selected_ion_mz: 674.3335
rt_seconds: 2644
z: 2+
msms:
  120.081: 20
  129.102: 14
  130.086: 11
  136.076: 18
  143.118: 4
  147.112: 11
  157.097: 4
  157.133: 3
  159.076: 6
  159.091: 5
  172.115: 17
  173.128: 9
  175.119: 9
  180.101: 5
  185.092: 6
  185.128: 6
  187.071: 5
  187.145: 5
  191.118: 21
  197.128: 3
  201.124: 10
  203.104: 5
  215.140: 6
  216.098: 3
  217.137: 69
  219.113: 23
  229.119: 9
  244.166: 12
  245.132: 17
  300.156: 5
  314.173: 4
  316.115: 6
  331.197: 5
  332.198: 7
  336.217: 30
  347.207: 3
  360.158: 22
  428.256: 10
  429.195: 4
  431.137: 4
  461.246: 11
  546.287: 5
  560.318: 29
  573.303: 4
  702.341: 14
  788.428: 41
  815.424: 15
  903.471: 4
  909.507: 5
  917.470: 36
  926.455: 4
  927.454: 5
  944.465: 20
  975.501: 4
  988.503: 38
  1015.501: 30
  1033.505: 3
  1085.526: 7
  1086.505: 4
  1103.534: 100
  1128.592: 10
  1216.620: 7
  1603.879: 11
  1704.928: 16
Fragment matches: 175.12 y1 +R; 347.21 y3 +TA; 461.25 y4 +N; 560.32 y5 +V; 788.43 y7 +DI; 917.47 y8 +E; 988.50 y9 +A; 1103.53 y10 +D; 1216.62 y11 +L; 245.13 b2 +ML; 360.16 b3 +D; 1085.53 y10-H2O; 1086.51 y10-NH3; 217.14 a2; 159.08 DA-CO internal; 187.07 DA internal; 201.12 LD-CO internal; 216.10 NT internal; 229.12 LD internal; 300.16 LDA internal; 316.12 DAE internal
Top hit: MLDAEDIVNTAR
Estimated confidence: secure, 99%
Modifications: none; Theoretical neutral mass: 1346.6500 Da; Matched intensity: 51%; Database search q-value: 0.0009; Protein match: Alpha-actinin-4 (ACTN4, O43707); Neutral mass: 1346.652 Da; Stretches of unproven order: D6-I7, T10-A11

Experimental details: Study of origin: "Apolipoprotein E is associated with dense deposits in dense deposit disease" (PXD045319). Sample source (organism): Homo sapiens. Experimental condition: material: laser-microdissected glomeruli (FFPE kidney biopsy). Proteolysis was carried out with trypsin.